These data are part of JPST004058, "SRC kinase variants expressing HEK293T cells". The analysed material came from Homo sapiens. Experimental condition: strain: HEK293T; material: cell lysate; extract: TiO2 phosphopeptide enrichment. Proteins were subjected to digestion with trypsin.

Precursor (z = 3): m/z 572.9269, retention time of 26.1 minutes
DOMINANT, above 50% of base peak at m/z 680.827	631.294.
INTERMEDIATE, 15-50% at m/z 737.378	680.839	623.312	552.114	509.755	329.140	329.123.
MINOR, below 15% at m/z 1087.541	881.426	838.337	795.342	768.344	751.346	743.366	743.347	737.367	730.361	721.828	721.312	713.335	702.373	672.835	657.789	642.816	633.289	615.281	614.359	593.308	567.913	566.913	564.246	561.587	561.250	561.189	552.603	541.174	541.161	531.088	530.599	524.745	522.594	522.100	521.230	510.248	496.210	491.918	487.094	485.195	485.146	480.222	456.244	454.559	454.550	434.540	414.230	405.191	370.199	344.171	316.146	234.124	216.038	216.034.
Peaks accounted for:
y11^2+ 680.827
y5 631.294
a2 329.123
y10^2+ 623.312
y8^2+ 509.755
b11^2+ 721.312
a1 216.038
y12^2+ 737.367
y12^3+ 491.918
y7 881.426
y5^2+ 316.146
internal DNIH 480.222
y6 768.344
prec-H2O^3+ 566.913
internal LDNI 456.244
y3 405.191
Suggested sequence: Y[+79.9663]LDNIHLHPEEEK (high)
Explained intensity: 42% | Protein's organism: Homo sapiens | Observed mass: 1715.759 Da | Residues the ladder does not order: N4-I5, P9-E10, E12-K13